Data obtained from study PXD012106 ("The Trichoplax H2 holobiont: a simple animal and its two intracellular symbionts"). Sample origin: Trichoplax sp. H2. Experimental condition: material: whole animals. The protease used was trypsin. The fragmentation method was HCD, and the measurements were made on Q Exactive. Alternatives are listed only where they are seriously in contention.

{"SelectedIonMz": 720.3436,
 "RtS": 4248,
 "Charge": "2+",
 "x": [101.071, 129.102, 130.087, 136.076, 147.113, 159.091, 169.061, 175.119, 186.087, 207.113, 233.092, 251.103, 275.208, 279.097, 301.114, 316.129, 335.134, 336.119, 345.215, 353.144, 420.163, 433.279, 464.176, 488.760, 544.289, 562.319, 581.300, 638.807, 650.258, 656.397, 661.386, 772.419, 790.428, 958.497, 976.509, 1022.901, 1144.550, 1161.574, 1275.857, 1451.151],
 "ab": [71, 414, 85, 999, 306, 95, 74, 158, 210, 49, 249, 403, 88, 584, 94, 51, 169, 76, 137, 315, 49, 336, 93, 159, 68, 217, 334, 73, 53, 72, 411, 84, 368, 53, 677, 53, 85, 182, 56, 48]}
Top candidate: YDGQWEVEGTKK (near certain)
Elemental formula: C64H94N16O22; Precursor mass error: -0.1 ppm; Matched intensity: 82%; Cleavages seen: 10 of 11; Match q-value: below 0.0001; Residues the ladder does not order: G9-T10
Annotated peaks:
101.071	immonium Q
129.102	y1-H2O
130.087	y1-NH3
136.076	immonium Y
147.113	y1
159.091	immonium W
186.087	int(GQ)
251.103	a2
275.208	y2
279.097	b2
301.114	int(DGQ)
316.129	int(WE)
336.119	b3
433.279	y4
464.176	b4
488.760	y8(2+)
562.319	y5
581.300	y10(2+)
638.807	y11(2+)
650.258	b5
661.386	y6
772.419	y7-H2O
790.428	y7
958.497	y8-H2O
976.509	y8
1144.550	y10-NH3
1161.574	y10